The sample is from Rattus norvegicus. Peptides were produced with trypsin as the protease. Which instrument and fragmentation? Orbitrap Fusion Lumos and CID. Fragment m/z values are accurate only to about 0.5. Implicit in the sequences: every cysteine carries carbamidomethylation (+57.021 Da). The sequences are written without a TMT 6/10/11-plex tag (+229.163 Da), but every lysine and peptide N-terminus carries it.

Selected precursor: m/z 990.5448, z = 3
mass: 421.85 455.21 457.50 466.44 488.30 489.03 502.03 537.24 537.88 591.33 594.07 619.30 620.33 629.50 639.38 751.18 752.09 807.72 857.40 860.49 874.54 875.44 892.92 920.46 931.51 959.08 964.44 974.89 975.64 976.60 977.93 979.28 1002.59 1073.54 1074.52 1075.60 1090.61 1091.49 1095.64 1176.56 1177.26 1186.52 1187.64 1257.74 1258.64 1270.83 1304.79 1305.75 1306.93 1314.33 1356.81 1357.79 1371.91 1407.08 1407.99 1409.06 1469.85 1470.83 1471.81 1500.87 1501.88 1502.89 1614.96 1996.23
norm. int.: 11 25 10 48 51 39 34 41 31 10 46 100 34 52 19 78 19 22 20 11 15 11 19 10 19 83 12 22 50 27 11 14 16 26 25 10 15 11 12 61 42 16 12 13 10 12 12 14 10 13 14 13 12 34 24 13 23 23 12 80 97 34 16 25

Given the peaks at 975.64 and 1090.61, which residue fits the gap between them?
The spacing comes out at 114.97. That corresponds to aspartate (D), residue mass 115.03.

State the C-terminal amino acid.
The residue is lysine (K).

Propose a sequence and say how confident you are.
{"NSGMPSGAAAIAVLPVTLDTPMNRK": "high"}

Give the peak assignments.
466.44 b8 2+, 488.30 b3, 537.24 b10 2+, 591.33 a4, 594.07 b11 2+, 619.30 b4, 620.33 b4 M+1, 629.50 b12 2+, 751.18 y11 2+, 807.72 y12 2+, 857.40 y13 2+ or y5-NH3, 860.49 b7, 874.54 y5, 892.92 y14 2+, 931.51 b8, 975.64 y6, 976.60 y6 M+1, 1002.59 b9, 1073.54 b10, 1090.61 y7, 1091.49 y7 M+1, 1176.56 y21 2+, 1257.74 b12, 1258.64 b12 M+1, 1304.79 y9, 1356.81 b13, 1357.79 b13 M+1, 1469.85 b14, 1470.83 b14 M+1, 1500.87 y11

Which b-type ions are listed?
b3, b4, b7, b8, b9, b10, b11, b12, b13 and b14.